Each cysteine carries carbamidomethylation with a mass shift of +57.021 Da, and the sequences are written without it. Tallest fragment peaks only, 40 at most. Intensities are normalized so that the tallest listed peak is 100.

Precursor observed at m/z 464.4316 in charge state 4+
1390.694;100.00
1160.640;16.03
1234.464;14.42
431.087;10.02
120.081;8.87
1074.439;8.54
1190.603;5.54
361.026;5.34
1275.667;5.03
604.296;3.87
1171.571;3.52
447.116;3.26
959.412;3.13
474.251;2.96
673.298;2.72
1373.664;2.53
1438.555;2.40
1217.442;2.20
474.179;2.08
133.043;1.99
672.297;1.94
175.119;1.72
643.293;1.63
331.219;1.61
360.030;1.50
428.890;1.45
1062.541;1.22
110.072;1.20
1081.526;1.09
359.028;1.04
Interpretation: ACGQGFCDECSHDRR
ID confidence: high, 99%
Not ruled out: none in contention
Mods: only the fixed ones
Molecular formula: C70H107N27O27S3
Mass error: -1.0 ppm
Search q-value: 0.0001
Protein's organism: Homo sapiens
Measured neutral mass: 1853.697 Da
Order not fixed by the main ion series: A1-Q4, E9-D13
Annotation:
H immonium: 110.072
F immonium: 120.081
C(cam) immonium: 133.043
y1: 175.119
y2: 331.219
b5: 474.179
y7: 959.412
y8: 1074.439
y9-NH3: 1217.442
y9: 1234.464
y11: 1438.555

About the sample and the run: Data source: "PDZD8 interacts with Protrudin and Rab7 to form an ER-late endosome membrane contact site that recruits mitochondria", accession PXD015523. Sample origin: Homo sapiens. The sample: strain: HCT116; material: cells; treatment: DSP crosslinking; extract: immunoprecipitation, on-bead tryptic digest. Digestion was done with trypsin. Data were collected on Q Exactive Plus. Multiply charged fragments may be listed at their singly charged m/z, since the data were charge-deconvoluted.